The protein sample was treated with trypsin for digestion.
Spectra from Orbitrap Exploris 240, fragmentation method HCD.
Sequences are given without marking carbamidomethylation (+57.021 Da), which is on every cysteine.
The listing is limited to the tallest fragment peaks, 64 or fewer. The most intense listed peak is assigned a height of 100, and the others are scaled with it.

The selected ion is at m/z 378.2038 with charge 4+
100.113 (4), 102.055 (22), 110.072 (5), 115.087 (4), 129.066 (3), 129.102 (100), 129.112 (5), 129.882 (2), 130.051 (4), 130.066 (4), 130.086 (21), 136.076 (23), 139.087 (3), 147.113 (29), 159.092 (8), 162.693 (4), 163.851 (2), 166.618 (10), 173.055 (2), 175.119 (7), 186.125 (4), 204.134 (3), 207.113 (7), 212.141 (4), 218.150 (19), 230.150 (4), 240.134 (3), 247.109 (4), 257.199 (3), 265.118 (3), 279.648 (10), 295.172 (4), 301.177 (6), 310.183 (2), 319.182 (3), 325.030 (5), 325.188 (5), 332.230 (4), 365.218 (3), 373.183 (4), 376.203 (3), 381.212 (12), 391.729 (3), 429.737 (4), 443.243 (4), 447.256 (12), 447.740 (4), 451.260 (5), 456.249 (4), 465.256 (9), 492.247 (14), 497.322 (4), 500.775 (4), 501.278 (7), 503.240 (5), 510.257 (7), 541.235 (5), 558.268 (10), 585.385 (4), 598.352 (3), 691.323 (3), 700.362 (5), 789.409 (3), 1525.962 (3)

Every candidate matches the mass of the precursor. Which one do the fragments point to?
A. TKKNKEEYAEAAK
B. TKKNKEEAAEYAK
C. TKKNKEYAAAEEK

Candidate B, TKKNKEEAAEYAK. Matched b and y ions by option: 5 for A, 9 for B and 3 for C.

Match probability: 99%
Fragment matches:
129.102 y1-H2O
147.113 y1
136.076 Y immonium
102.055 E immonium
130.086 y1-NH3
218.150 y2
492.247 y4-H2O
381.212 y3
465.256 b8^2
510.257 y4
230.150 b2
429.737 b7^2
500.775 b9^2
212.141 b2-H2O
456.249 b8-H2O^2
365.218 b6^2